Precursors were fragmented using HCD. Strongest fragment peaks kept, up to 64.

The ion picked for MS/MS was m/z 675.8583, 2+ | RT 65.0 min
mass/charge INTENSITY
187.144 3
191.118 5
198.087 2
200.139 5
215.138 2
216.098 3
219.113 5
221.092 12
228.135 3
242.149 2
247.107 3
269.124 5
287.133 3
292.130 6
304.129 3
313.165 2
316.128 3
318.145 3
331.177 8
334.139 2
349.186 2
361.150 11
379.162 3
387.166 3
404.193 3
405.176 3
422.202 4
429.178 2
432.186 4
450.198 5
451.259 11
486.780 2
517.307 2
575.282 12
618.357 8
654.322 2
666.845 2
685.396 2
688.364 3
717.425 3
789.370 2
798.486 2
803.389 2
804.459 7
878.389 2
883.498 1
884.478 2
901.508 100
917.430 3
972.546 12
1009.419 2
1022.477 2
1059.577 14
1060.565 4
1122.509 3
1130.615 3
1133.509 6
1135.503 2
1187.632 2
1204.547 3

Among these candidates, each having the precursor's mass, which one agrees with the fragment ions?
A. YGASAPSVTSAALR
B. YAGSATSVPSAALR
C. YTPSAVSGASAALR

The answer is A.

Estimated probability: 99%
Ions assigned: {"198.087": "int GAS-H2O", "216.098": "int GAS", "221.092": "b2", "287.133": "int GASA", "292.130": "b3", "361.150": "b4-H2O", "379.162": "b4", "422.202": "a5", "432.186": "b5-H2O", "450.198": "b5", "451.259": "y9^2+", "486.780": "y10^2+", "517.307": "y5", "618.357": "y6", "666.845": "precursor-H2O^2+", "717.425": "y7", "804.459": "y8", "883.498": "y9-H2O", "884.478": "y9-NH3", "901.508": "y9", "972.546": "y10", "1059.577": "y11", "1130.615": "y12", "1187.632": "y13"}